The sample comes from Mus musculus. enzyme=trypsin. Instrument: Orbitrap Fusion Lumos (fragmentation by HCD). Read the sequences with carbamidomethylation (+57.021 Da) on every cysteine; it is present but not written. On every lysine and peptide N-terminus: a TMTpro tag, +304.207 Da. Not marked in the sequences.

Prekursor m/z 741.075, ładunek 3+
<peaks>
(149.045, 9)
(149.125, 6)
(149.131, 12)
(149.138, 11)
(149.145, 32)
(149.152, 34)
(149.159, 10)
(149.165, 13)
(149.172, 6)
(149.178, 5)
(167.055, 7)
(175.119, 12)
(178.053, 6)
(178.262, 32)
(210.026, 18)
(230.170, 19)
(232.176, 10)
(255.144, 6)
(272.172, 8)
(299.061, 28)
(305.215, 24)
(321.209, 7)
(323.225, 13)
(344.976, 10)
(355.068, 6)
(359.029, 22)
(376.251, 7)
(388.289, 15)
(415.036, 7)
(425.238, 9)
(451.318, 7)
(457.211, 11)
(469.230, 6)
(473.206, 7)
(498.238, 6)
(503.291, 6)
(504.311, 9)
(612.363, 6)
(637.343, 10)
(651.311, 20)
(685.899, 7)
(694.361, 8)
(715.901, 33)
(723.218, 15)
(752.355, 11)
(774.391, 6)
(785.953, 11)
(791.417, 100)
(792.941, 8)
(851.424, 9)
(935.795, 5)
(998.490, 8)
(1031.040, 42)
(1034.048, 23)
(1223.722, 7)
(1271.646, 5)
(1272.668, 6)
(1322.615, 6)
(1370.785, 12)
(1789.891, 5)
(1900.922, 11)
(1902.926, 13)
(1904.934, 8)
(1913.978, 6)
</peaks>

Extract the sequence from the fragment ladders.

Precursor at m/z 741.075 and 3+, hence neutral mass 2220.203 Da.

For the y series, read from the C-terminus and start from water plus a proton (19.018):
y1 175.119: +156.101 = R
y2 272.172: +97.053 = P
y 637.343: +365.171 = residues not identified by this step
y 694.361: +57.018 = G
y 791.417: +97.056 = P
y 1223.722: +432.305 = K(+304.21)
y 1370.785: +147.063 = F
Step from the final y ion to the whole peptide (MH+): 850.43 = residues not identified by this step

In the b series, reading runs from the N-terminus and begins at a proton (1.007):
b1 376.251: +375.244 = A with the terminal +304.21
b3 651.311: +275.060 = a gap consistent with C(+57.02) + D
b4 752.355: +101.044 = T
b5 851.424: +99.069 = V
b6 998.490: +147.066 = F

Together the steps give A<275.060>TVFKPG<365.171>PR, with each open stretch written as its mass.

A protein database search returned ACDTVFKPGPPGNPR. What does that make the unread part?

275.060: C[+57.0215]D, 275.058 by calculation
365.171: PPGN, 365.170 by calculation
Whole peptide: calculated 2220.197 Da, measured 2220.203.

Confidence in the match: 0.99
Annotated peaks: 175.119 [y1] | 255.144 [y2-NH3] | 272.172 [y2] | 305.215 [cleaved tag] | 376.251 [b1] | 612.363 [y9^2] | 637.343 [y6] | 651.311 [b3] | 685.899 [y10^2] | 694.361 [y7] | 715.901 [b7^2] | 752.355 [b4] | 774.391 [y8-NH3] | 785.953 [y12^2] | 791.417 [y8] | 792.941 [b9^2] | 851.424 [b5] | 998.490 [b6] | 1223.722 [y9] | 1370.785 [y10]